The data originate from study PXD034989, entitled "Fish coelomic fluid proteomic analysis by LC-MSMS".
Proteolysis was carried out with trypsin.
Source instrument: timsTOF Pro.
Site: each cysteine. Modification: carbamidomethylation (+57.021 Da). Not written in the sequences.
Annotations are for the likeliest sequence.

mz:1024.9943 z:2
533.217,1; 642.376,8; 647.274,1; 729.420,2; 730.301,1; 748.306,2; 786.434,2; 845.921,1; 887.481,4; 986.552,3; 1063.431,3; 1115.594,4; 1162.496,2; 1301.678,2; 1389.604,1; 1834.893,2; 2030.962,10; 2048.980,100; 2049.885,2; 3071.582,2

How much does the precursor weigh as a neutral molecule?
2047.974 Da, which is the difference m/z − 1.00728 multiplied by 2.

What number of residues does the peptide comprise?
The peptide is 20 residues long.

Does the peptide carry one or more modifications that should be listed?
Nope.

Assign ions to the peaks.
mz,ion
2048.98,p+
642.38,y6+
1115.59,y11+
887.48,y9+
986.55,y10+
1063.43,b10+
748.31,b8+
1301.68,y12+
729.42,y7+
1162.50,b11+
786.43,y8+
1834.89,y18+
533.22,b6+
730.30,b8-H2O+
1389.60,b14-H2O+
647.27,b7+
845.92,y16++

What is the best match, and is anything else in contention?
VDGSSSNTWEVTGSPGVLEK
Reliability: firm

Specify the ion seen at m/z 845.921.
The peak at m/z 845.921 is y16++: the last 16 residues (SSNTWEVTGSPGVLEK), charge 2+.

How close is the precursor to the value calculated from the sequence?
The theoretical m/z is 1024.9922, which gives an error of +2.1 ppm.

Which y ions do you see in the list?
y6, y7, y8, y9, y10, y11, y12, y16 and y18.

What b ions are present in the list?
b6, b7, b8, b10 and b11.